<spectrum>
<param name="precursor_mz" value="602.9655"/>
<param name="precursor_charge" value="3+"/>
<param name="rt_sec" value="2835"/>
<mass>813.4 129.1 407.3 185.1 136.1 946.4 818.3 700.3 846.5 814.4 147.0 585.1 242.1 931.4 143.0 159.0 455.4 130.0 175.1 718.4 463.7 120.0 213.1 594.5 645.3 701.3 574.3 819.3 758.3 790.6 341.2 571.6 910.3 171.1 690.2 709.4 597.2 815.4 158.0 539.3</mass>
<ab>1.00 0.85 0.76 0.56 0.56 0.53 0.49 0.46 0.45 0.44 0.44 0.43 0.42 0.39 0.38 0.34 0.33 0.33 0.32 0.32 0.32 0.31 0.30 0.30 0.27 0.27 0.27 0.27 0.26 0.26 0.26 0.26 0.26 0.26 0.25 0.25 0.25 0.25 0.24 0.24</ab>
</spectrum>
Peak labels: y1+ 175.1, y7+ 813.4, y7++ 407.3, y8++ 463.7, y10++ 574.3, y13++ 709.4, y1-NH3+ 158.0, a7+ 690.2, b7-H2O+ or y13-H2O++ 700.3, prec-H2O+++ 597.2, Y immonium 136.1, y7+ isotope 814.4
Rank 1: QTC[Carbamidomethyl]GDVGYIPGLKQDR, fairly confident
Modified residues: carbamidomethylation on C3; Molecular formula: C76H123N23O26S; Calculated monoisotopic mass: 1805.8730 Da; Error: +0.9 ppm; Precursor neutral mass: 1805.875 Da; Order taken from the database: Q1-C3, G4-V6, G7-Y8, P10-D15

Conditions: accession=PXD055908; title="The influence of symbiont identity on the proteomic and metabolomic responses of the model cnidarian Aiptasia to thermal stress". Organism(s): Exaiptasia diaphana. Conditions of this sample: material: host tissue fraction (symbionts removed). The digestion used trypsin. Instrument and fragmentation method: Orbitrap Fusion Lumos, HCD. Low-resolution MS/MS; allow 0.5 m/z on fragment masses.